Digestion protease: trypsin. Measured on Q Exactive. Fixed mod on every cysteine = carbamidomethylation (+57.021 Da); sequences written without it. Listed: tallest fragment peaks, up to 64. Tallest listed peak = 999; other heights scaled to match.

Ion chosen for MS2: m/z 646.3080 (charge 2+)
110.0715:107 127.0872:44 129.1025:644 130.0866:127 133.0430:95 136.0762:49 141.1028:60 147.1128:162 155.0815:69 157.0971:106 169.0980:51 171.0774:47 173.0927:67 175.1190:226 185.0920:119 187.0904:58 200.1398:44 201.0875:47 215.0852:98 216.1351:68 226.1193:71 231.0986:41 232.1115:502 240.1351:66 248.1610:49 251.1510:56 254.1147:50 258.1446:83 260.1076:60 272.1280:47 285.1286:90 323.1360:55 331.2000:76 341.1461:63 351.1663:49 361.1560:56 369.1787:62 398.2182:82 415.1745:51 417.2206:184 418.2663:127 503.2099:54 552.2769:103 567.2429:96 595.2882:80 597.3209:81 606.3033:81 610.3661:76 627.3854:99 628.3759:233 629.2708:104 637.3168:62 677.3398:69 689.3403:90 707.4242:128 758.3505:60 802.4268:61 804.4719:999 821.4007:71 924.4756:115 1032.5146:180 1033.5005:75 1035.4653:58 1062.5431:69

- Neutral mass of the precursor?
  1290.601 Da, calculated as (m/z − 1.00728) × 2.

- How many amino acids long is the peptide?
  10 amino acid residues.

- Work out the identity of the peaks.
  110.0715 Imm-H
129.1025 y(1)-H2O
130.0866 y(1)-NH3
133.0430 a(1)
136.0762 Imm-Y
147.1128 y(1)
232.1115 a(2)
258.1446 y(2)-NH3
260.1076 b(2)
361.1560 b(3)
415.1745 int HNY
552.2769 y(4)
689.3403 y(5)
802.4268 y(6)
1032.5146 y(8)

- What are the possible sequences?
  CVTEIHNYQK (firm, 99%)

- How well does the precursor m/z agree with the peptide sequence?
  The deviation from the calculated m/z of 646.3086 is -0.9 ppm.

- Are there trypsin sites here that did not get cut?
  Zero.

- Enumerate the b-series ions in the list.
  b2 and b3.